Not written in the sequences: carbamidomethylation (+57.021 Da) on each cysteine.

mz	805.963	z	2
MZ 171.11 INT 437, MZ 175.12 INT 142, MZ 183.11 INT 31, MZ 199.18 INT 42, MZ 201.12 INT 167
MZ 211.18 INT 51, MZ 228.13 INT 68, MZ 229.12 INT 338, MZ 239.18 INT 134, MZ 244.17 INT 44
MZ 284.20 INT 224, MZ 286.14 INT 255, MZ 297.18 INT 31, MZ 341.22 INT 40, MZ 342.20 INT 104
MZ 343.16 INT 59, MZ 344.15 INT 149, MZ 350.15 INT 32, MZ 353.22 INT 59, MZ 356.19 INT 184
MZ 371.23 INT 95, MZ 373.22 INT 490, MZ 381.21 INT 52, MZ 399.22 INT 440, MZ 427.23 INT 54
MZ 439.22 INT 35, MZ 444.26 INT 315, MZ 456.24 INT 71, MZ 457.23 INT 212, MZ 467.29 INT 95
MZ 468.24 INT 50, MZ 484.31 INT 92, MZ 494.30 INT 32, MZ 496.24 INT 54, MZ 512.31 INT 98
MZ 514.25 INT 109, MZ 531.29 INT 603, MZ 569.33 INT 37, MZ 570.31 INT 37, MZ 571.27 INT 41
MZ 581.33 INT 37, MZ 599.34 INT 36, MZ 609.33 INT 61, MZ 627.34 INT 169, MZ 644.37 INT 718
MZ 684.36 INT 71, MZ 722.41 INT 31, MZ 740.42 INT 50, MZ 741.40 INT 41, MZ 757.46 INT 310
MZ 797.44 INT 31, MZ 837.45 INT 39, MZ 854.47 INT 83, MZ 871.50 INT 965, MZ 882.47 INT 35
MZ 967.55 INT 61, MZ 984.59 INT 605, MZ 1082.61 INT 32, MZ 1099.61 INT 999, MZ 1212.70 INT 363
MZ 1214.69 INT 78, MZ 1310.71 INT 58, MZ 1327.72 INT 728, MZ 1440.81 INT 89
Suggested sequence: GLIDLDINILSAPTR (near certain)
Chemical formula: C71H123N19O23
Explained intensity: 86%
Cleavages seen: 12 of 14
Order taken from the database: G1-L2, P13-T14
Fragment matches:
- b2+, 171.11
- y1+, 175.12
- int. LS-H2O, 183.11
- int. LS, 201.12
- int. IN, 228.13
- int. ID, 229.12
- b3+, 284.20
- int. INI, 341.22
- int. LID, 342.20
- int. DLD, 344.15
- y3-NH3+, 356.19
- a4+, 371.23
- y3+, 373.22
- b4-H2O+, 381.21
- b4+, 399.22
- y4-NH3+, 427.23
- y4+, 444.26
- int. LDIN, 456.24
- int. IDLD, 457.23
- a5+, 484.31
- b5-H2O+, 494.30
- b5+, 512.31
- y5+, 531.29
- a6+, 599.34
- b6-H2O+, 609.33
- b6+, 627.34
- y6+, 644.37
- b7-H2O+, 722.41
- b7+, 740.42
- y7+, 757.46
- b8+, 854.47
- y8+, 871.50
- b9+, 967.55
- y9+, 984.59
- y10+, 1099.61
- y11+, 1212.70
- y12-NH3+, 1310.71
- y12+, 1327.72
- y13+, 1440.81

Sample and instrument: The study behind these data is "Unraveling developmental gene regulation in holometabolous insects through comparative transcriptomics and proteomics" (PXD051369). The sample was taken from Bombyx mori. Recorded for this sample: material: whole animal; time: egg, freshly laid (white); stage: egg. The digestion used trypsin. Instrument used: Orbitrap Exploris 480. Fragmentation used: HCD.